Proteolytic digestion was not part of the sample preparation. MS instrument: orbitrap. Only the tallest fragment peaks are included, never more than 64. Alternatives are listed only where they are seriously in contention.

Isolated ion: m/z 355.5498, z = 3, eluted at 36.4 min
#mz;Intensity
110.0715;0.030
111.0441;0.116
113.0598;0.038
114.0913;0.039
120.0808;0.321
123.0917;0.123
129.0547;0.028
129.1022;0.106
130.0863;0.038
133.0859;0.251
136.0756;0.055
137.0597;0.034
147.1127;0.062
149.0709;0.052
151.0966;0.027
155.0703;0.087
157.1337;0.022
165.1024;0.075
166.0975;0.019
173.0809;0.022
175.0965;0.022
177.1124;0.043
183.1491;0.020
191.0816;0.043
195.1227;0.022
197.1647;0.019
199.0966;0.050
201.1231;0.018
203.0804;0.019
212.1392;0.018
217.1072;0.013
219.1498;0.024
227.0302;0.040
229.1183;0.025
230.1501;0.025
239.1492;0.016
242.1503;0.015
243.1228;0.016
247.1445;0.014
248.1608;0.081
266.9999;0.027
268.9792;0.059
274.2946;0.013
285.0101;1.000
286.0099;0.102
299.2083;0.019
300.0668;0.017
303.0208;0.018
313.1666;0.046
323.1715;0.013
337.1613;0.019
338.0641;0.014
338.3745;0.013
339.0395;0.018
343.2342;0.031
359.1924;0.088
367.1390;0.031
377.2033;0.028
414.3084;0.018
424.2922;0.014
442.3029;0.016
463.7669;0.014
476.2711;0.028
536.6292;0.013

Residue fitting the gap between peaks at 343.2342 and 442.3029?
The residue matching the gap of 99.0687 is valine (V), residue mass 99.0684.

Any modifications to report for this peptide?
Modifications to report: none.

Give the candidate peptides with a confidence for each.
KTIVFVETK
Match probability: 99%

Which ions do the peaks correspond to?
F immonium at 120.08, y1-H2O at 129.10, y1-NH3 at 130.09, y1 at 147.11, b2-H2O at 212.14, b2 at 230.15, y2 at 248.16, b3 at 343.23, y3-H2O at 359.19, y3 at 377.20, a4 at 414.31, b4-H2O at 424.29, b4 at 442.30, y4 at 476.27

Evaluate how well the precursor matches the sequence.
From the calculated m/z, 355.5499, an error of -0.2 ppm follows.

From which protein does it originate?
Probable ATP-dependent RNA helicase DDX5 (DDX5, P17844), residues 343 to 351.